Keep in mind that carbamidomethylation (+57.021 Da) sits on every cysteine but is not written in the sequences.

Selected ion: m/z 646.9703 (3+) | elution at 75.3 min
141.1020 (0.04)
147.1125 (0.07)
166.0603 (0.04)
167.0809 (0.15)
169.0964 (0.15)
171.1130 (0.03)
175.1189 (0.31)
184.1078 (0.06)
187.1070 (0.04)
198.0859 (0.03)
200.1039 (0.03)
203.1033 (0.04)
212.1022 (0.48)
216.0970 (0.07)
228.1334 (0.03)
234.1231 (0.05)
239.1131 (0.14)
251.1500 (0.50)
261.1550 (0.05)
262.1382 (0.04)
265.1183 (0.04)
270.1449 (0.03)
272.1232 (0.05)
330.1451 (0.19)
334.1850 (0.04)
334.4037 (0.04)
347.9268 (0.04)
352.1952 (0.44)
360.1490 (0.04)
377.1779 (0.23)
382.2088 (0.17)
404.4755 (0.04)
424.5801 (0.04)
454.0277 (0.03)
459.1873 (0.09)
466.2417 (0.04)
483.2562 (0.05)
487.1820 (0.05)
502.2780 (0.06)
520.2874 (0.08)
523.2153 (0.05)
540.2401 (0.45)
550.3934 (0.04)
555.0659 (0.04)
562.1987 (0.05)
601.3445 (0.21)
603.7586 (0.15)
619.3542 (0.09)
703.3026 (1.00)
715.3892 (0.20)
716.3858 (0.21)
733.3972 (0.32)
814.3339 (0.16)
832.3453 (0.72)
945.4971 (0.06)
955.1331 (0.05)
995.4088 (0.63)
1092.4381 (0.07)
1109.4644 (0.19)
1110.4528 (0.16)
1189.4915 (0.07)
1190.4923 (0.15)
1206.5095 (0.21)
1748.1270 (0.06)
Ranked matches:
1. IHTPAVNPNYEYYSDR (99%)
Chemical formula: C87H123N23O28 | Monoisotopic mass: 1937.8908 Da | Precursor mass error: -0.9 ppm | Share of listed intensity explained: 74% | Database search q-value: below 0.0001 | Measured neutral mass: 1937.889 Da
Peak assignments: 141.1020 -> int(PA-28) | 169.0964 -> int(PA) | 171.1130 -> int(AV) | 175.1189 -> y1 | 184.1078 -> int(NP-28) | 212.1022 -> int(NP) | 239.1131 -> int(HT) | 251.1500 -> b2 | 270.1449 -> int(TPA) | 334.1850 -> b3-18 | 352.1952 -> b3 | 360.1490 -> y3-17 | 377.1779 -> y3 | 382.2088 -> int(PAVN) | 502.2780 -> b5-18 | 520.2874 -> b5 | 523.2153 -> y4-17 | 540.2401 -> y4 | 601.3445 -> b6-18 | 603.7586 -> y9(2+) | 619.3542 -> b6 | 703.3026 -> y5 | 715.3892 -> b7-18 | 733.3972 -> b7 | 814.3339 -> y6-18 | 832.3453 -> y6 | 995.4088 -> y7 | 1206.5095 -> y9

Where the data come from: Recorded for this sample: organism: Bdellovibrio bacteriovorus; material: cells; extract: whole cell extract; method: Q Exactive, HCD, 120 min gradient. The protease used was trypsin. Peptide fragmentation: HCD.